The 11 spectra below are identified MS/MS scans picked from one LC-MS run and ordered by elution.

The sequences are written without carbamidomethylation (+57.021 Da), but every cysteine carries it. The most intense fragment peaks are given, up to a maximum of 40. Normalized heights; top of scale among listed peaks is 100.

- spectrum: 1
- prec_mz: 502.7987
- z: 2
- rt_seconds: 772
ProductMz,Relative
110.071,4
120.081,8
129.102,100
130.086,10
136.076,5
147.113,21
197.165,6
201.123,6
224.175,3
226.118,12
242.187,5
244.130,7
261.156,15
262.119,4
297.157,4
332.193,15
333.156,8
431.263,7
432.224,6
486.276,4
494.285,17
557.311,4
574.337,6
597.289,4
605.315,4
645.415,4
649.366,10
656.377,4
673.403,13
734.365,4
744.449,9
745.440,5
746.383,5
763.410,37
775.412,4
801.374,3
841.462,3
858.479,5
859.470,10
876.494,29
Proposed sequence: KLNFAVANK
Probability correct: 0.99
Runners-up: n/a
Modified residues: none; Share of listed intensity explained: 83%; Bonds covered: 7 of 8; Order taken from the database: F4-A5
Assigned peaks: 147.113 (y1), 261.156 (y2), 332.193 (y3), 431.263 (y4), 649.366 (y6), 763.410 (y7), 876.494 (y8), 242.187 (b2), 574.337 (b5), 673.403 (b6), 858.479 (b8), 129.102 (y1-H2O), 130.086 (y1-NH3), 244.130 (y2-NH3), 746.383 (y7-NH3), 859.470 (y8-NH3), 224.175 (b2-H2O), 486.276 (b4-NH3), 557.311 (b5-NH3), 656.377 (b6-NH3), 841.462 (b8-NH3), 494.285 (p-NH3 2+), 262.119 (int NF), 333.156 (int NFA), 432.224 (int NFAV), 120.081 (immonium F)

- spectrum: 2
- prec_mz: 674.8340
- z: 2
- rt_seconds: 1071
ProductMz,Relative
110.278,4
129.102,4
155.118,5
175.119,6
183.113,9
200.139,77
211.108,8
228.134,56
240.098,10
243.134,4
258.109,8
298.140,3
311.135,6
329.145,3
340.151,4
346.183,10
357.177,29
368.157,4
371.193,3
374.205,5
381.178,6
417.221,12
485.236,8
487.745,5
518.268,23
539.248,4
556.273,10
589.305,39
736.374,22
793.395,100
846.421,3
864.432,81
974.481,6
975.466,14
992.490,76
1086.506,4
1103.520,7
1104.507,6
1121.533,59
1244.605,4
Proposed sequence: NLEQAGFATAGNR
Probability correct: 0.99
Runners-up: n/a
Modified residues: none; Share of listed intensity explained: 94%; Bonds covered: 10 of 12; Order taken from the database: N1-L2, G11-N12
Assigned peaks: 175.119 (y1), 346.183 (y3), 417.221 (y4), 518.268 (y5), 589.305 (y6), 736.374 (y7), 793.395 (y8), 864.432 (y9), 992.490 (y10), 1121.533 (y11), 228.134 (b2), 357.177 (b3), 485.236 (b4), 556.273 (b5), 846.421 (y9-H2O), 974.481 (y10-H2O), 975.466 (y10-NH3), 487.745 (y10-H2O 2+), 1103.520 (y11-H2O), 1104.507 (y11-NH3), 211.108 (b2-NH3), 340.151 (b3-NH3), 539.248 (b5-NH3), 200.139 (a2), 240.098 (int EQ-H2O), 243.134 (int LE), 258.109 (int EQ), 311.135 (int EQA-H2O), 329.145 (int EQA), 371.193 (int LEQ)

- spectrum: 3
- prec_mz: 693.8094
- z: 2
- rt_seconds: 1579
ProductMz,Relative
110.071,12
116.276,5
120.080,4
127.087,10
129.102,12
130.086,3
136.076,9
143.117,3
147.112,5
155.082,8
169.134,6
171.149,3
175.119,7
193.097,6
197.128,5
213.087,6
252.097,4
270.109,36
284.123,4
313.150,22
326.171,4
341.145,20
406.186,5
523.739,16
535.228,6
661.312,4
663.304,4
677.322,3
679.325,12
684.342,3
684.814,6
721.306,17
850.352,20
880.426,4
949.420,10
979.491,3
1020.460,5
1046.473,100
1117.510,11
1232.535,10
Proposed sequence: GPDAPVEWECAR
Probability correct: 0.99
Runners-up: n/a
Modified residues: only the fixed ones; Share of listed intensity explained: 75%; Bonds covered: 9 of 11; Order taken from the database: G1-P2, C10-A11
Assigned peaks: 175.119 (y1), 406.186 (y3), 535.228 (y4), 721.306 (y5), 850.352 (y6), 949.420 (y7), 1046.473 (y8), 523.739 (y8 2+), 1117.510 (y9), 1232.535 (y10), 155.082 (b2), 270.109 (b3), 341.145 (b4), 252.097 (b3-H2O), 127.087 (a2), 313.150 (a4), 169.134 (int PV-CO), 197.128 (int PV), 213.087 (int PD), 284.123 (int PDA), 326.171 (int PVE)

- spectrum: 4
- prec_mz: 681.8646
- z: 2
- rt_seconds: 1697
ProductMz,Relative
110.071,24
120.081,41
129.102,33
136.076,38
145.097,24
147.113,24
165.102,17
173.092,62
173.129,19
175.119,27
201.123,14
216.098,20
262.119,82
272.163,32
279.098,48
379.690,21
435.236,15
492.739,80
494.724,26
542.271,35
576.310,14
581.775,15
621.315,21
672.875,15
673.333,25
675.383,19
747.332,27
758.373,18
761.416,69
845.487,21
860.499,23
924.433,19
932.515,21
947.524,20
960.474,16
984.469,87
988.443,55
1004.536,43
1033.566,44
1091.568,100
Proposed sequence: TAVSGSVGTVLESR
Probability correct: 0.99
Runners-up: n/a
Modified residues: none; Share of listed intensity explained: 28%; Bonds covered: 6 of 13; Order taken from the database: T1-A2, S6-V7, G8-S13
Assigned peaks: 175.119 (y1), 761.416 (y7), 947.524 (y9), 1004.536 (y10), 1091.568 (y11), 173.092 (b2), 272.163 (b3), 145.097 (a2)
Probable co-eluting peptide: YDVPEHWYPR/2 at m/z 681.32, with 279.098 (b2), 435.236 (y3), 621.315 (y4), 758.373 (y5), 984.469 (y7)

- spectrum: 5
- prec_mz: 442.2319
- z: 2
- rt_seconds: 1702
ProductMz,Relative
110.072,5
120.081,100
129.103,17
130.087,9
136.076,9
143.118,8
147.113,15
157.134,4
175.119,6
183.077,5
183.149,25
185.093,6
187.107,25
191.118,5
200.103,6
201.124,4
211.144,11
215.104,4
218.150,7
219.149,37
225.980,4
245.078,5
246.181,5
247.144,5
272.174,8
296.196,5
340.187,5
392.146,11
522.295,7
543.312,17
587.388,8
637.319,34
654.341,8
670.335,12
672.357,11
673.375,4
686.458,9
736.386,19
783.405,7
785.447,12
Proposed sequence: FVDEFVK
Probability correct: 0.99
Runners-up: n/a
Modified residues: none; Share of listed intensity explained: 58%; Bonds covered: 5 of 6; Order taken from the database: E4-F5
Assigned peaks: 147.113 (y1), 246.181 (y2), 522.295 (y4), 637.319 (y5), 736.386 (y6), 247.144 (b2), 129.103 (y1-H2O), 130.087 (y1-NH3), 219.149 (a2), 187.107 (int VD-CO), 215.104 (int VD), 245.078 (int DE), 392.146 (int DEF), 120.081 (immonium F)

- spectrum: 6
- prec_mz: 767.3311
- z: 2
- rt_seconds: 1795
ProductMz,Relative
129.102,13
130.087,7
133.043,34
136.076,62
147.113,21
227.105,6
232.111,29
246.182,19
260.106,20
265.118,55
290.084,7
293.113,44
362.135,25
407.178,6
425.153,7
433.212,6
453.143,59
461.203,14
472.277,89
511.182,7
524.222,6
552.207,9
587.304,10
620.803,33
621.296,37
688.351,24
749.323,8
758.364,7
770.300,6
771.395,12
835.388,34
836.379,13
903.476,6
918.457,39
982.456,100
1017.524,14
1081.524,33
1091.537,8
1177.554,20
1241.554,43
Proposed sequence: YECVFM[+15.9949]TDPEVK
Probability correct: 0.99
Runners-up: n/a
Modified residues: oxidation on M6; Share of listed intensity explained: 81%; Bonds covered: 9 of 11; Order taken from the database: Y1-E2, P9-E10
Assigned peaks: 147.113 (y1), 246.182 (y2), 472.277 (y4), 587.304 (y5), 688.351 (y6), 835.388 (y7), 982.456 (y8), 1081.524 (y9), 1241.554 (y10), 293.113 (b2), 453.143 (b3), 552.207 (b4), 129.102 (y1-H2O), 130.087 (y1-NH3), 918.457 (y8-CH4SO), 1017.524 (y9-CH4SO), 1177.554 (y10-CH4SO), 265.118 (a2), 425.153 (a3), 227.105 (int PE), 232.111 (int CV-CO), 260.106 (int CV), 407.178 (int CVF), 511.182 (int FM[+15.9949]TD), 133.043 (immonium C(cam)), 136.076 (immonium Y)

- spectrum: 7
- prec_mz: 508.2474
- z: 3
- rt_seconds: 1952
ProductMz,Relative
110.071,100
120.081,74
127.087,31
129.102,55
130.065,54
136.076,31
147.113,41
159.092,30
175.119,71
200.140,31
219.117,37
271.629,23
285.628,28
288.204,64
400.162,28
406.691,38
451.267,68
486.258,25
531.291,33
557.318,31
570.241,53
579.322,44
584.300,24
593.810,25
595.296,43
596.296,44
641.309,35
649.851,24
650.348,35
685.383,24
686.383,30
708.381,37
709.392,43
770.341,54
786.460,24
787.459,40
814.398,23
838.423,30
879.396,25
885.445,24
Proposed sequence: DFHLTQDSQYLR
Probability correct: 0.90
Runners-up: n/a
Modified residues: none; Share of listed intensity explained: 31%; Bonds covered: 5 of 11; Order taken from the database: D1-H3, L4-S8
Assigned peaks: 175.119 (y1), 288.204 (y2), 451.267 (y3), 579.322 (y4), 400.162 (b3), 110.071 (immonium H), 120.081 (immonium F), 136.076 (immonium Y)

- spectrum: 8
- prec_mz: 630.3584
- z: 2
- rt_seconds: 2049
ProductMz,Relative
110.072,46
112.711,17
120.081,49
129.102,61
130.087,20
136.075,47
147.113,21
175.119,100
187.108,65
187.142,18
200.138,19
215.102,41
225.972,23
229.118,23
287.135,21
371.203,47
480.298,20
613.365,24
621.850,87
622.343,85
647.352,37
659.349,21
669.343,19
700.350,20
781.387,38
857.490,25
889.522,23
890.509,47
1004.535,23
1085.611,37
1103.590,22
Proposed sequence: RVDYIPLVER
Probability correct: 0.99
Runners-up: n/a
Modified residues: none; Share of listed intensity explained: 54%; Bonds covered: 6 of 9; Order taken from the database: Y4-I5, P6-L7, V8-E9
Assigned peaks: 175.119 (y1), 613.365 (y5), 889.522 (y7), 1004.535 (y8), 1103.590 (y9), 371.203 (b3), 647.352 (b5), 857.490 (b7), 1085.611 (b9), 287.135 (y2-NH3), 621.850 (p-NH3 2+), 187.108 (int VD-CO), 215.102 (int VD), 229.118 (int VE), 136.075 (immonium Y)

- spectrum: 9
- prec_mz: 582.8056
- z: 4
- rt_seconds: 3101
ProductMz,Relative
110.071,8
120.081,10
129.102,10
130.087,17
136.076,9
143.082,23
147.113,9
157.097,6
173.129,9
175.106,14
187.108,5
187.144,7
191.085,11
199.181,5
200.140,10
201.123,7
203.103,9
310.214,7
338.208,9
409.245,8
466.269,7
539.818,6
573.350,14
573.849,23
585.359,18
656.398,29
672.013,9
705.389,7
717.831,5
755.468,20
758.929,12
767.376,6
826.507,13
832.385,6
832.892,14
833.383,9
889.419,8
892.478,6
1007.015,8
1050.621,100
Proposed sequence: TTLDNSSTVHYAGLIHQLVMK
Probability correct: 0.90
Runners-up: n/a
Modified residues: none; Share of listed intensity explained: 19%; Bonds covered: 5 of 20; Order taken from the database: D4-N5, S6-V9, H10-M20
Assigned peaks: 147.113 (y1), 705.389 (y12 2+), 892.478 (y16 2+), 1007.015 (y18 2+), 203.103 (b2), 129.102 (y1-H2O), 130.087 (y1-NH3), 175.106 (a2), 110.071 (immonium H), 136.076 (immonium Y)

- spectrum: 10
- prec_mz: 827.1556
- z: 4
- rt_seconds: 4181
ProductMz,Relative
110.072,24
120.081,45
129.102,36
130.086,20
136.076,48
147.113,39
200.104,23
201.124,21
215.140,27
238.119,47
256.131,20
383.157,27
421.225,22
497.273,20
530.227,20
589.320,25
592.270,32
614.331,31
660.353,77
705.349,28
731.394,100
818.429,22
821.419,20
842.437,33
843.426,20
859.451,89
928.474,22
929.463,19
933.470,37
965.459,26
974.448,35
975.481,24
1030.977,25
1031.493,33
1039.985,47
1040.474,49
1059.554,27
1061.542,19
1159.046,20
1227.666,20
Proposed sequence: QAEAFLNSQEYVLSHTEMPASLQAAEEAIK
Probability correct: 0.90
Runners-up: n/a
Modified residues: none; Share of listed intensity explained: 73%; Bonds covered: 9 of 29; Order taken from the database: Q1-A2, E3-E17, P19-A20, S21-L22, E26-I29
Assigned peaks: 147.113 (y1), 589.320 (y5), 660.353 (y6), 731.394 (y7), 859.451 (y8), 1059.554 (y10), 1227.666 (y12), 614.331 (y12 2+), 200.104 (b2), 974.448 (b17 2+), 1039.985 (b18 2+), 129.102 (y1-H2O), 130.086 (y1-NH3), 842.437 (y8-NH3), 421.225 (y8-H2O 2+), 383.157 (b4-NH3), 530.227 (b5-NH3), 965.459 (b17-H2O 2+), 1030.977 (b18-H2O 2+), 1159.046 (b21-NH3 2+), 201.124 (int LS), 238.119 (int PAS-H2O), 256.131 (int PAS), 497.273 (int PASLQ), 110.072 (immonium H), 120.081 (immonium F), 136.076 (immonium Y)

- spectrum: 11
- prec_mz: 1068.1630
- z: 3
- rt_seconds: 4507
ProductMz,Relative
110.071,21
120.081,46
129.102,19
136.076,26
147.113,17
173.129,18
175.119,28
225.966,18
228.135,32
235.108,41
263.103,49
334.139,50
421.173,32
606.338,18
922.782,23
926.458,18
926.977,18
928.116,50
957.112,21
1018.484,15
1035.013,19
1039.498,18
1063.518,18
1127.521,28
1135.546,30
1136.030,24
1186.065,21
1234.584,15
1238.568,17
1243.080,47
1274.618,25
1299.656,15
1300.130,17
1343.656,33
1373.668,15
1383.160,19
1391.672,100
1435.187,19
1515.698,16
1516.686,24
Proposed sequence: DFASPSLNTSDESPMLHVENSLEDDLLAR
Probability correct: 0.90
Runners-up: n/a
Modified residues: none; Share of listed intensity explained: 56%; Bonds covered: 10 of 28; Order taken from the database: D1-F2, P5-L7, S10-S13, P14-H17, E19-A28
Assigned peaks: 175.119 (y1), 1274.618 (y11), 1373.668 (y12), 926.458 (y16 2+), 1135.546 (y20 2+), 1186.065 (y21 2+), 1243.080 (y22 2+), 1391.672 (y25 2+), 1435.187 (y26 2+), 263.103 (b2), 334.139 (b3), 421.173 (b4), 1234.584 (y22-NH3 2+), 1383.160 (y25-NH3 2+), 235.108 (a2), 228.135 (int LN), 110.071 (immonium H), 120.081 (immonium F)

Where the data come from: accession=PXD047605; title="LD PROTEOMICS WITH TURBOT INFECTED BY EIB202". Species: Scophthalmus maximus. Digestion: trypsin. The instrument in this experiment was Q Exactive HF; ions were fragmented by HCD.